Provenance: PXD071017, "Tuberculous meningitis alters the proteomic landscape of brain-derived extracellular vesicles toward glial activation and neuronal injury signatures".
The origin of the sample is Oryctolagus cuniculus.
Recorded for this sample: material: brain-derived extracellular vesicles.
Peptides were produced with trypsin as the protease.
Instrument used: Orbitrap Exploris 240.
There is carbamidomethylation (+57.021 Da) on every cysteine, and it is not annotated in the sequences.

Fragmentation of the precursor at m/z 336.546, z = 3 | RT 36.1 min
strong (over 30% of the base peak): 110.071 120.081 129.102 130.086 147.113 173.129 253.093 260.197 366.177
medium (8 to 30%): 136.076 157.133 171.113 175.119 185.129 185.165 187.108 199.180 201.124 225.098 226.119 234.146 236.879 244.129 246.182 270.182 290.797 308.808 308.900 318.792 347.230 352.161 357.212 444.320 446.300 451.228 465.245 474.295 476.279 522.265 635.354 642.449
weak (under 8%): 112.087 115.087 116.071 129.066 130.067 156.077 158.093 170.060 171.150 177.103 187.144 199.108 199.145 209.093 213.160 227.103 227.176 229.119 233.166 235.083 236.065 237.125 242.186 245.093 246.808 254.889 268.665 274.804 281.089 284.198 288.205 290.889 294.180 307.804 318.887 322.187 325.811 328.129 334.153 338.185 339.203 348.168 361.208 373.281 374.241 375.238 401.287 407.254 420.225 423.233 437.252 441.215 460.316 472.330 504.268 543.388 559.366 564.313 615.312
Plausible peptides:
- LDHVVAIIK	99%
Mods: none
Calculated mass: 1006.6175 Da
From protein: type I protein arginine methyltransferase (PRMT1, G1U3M5)
Residues: 135-143
Observed mass: 1006.616 Da
Stretches of unproven order: L1-D2
Assigned peaks:
110.07	imm. H
129.10	y1-H2O
130.09	y1-NH3
147.11	y1
187.14	y3 2+
201.12	a2
229.12	b2
242.19	y2-H2O
260.20	y2
270.18	int. VVA
284.20	int. VAI
338.19	a3
348.17	b3-H2O
352.16	int. DHV
366.18	b3
373.28	y3
437.25	a4
444.32	y4
451.23	int. DHVV
465.25	b4
543.39	y5
564.31	b5
635.35	b6
642.45	y6